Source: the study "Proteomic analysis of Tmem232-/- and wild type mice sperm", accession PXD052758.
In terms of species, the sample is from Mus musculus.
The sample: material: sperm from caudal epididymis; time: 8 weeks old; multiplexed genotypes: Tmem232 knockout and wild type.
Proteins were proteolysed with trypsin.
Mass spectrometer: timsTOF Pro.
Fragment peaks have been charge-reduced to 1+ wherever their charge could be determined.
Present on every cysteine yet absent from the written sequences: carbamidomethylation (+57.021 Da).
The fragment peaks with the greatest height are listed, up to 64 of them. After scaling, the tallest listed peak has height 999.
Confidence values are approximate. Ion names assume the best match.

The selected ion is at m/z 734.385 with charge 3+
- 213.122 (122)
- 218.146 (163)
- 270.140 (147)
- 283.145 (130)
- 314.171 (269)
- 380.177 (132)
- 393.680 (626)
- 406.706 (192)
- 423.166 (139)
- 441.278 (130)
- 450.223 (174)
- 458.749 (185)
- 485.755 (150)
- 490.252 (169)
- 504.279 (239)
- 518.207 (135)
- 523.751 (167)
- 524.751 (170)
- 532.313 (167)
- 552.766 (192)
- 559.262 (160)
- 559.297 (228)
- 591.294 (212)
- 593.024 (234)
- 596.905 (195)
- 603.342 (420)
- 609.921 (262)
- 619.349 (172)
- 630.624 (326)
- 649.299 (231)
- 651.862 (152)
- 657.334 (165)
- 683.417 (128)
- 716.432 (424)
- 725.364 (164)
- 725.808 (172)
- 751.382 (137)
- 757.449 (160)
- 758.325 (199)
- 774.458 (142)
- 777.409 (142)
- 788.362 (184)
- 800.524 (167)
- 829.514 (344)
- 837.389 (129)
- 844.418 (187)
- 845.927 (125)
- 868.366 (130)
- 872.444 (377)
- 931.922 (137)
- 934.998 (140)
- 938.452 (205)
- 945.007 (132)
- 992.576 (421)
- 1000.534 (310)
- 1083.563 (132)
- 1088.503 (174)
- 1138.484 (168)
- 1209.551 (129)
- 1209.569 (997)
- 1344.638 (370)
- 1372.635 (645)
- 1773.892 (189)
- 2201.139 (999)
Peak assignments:
y5 532.313
y6 603.342
y7 716.432
y8 829.514
y9 992.576
y11²⁺ 651.862
b5 649.299
b6²⁺ 393.680
b7²⁺ 450.223
b8²⁺ 523.751
b9 1209.569
b10 1372.635
a10 1344.638
p 2201.139
Candidate: DERTFHIFYYLLAGAKEK (confidence 0.99)
Modifications: none
Elemental formula: C104H153N25O28
Calculated monoisotopic mass: 2200.1317 Da
Matched intensity: 41%
Cleavages seen: 9 of 17
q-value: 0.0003
Precursor neutral mass: 2200.133 Da